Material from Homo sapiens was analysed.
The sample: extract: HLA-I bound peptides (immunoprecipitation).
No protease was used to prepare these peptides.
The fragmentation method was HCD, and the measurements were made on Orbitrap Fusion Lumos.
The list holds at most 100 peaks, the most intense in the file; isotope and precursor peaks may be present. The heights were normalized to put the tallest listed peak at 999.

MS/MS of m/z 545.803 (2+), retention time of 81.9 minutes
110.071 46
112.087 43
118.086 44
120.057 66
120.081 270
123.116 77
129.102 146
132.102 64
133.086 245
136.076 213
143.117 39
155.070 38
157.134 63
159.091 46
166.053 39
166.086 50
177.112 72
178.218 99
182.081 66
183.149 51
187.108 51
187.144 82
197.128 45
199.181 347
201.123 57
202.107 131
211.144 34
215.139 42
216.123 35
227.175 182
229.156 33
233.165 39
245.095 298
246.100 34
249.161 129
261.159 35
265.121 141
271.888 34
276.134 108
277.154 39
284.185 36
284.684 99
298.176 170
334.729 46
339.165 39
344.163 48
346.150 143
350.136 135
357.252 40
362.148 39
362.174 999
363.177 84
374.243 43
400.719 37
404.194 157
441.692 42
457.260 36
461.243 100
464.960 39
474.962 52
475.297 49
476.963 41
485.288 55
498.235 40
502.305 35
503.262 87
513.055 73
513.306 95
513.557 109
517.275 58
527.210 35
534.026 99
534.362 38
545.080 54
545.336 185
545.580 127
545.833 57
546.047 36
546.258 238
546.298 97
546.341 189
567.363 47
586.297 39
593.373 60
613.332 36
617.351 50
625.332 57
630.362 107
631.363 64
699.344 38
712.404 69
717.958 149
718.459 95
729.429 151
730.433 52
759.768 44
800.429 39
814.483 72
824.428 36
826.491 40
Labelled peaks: 118.086: y1 | 265.121: y2 | 362.174: y3 | 461.243: y4 | 227.175: b2 | 374.243: b3 | 502.305: b4 | 630.362: b5 | 729.429: b6 | 201.123: y2-64 | 298.176: y3-64 | 344.163: y3-18 | 800.429: y7-64 | 613.332: b5-17 | 712.404: b6-17 | 199.181: a2 | 404.194: internal FQQ | 503.262: internal FQQV | 517.275: internal LFQQ | 120.081: immonium F | 363.177: y3 M+1 | 631.363: b5 M+1 | 730.433: b6 M+1
Assignment: LLFQQVPM[Oxidation]V
Est. probability: 0.99
Other possibilities: -
PTMs: oxidation on M8; Theoretical neutral mass: 1089.5893 Da; Explained intensity: 37%; Cleavages seen: 7 of 8; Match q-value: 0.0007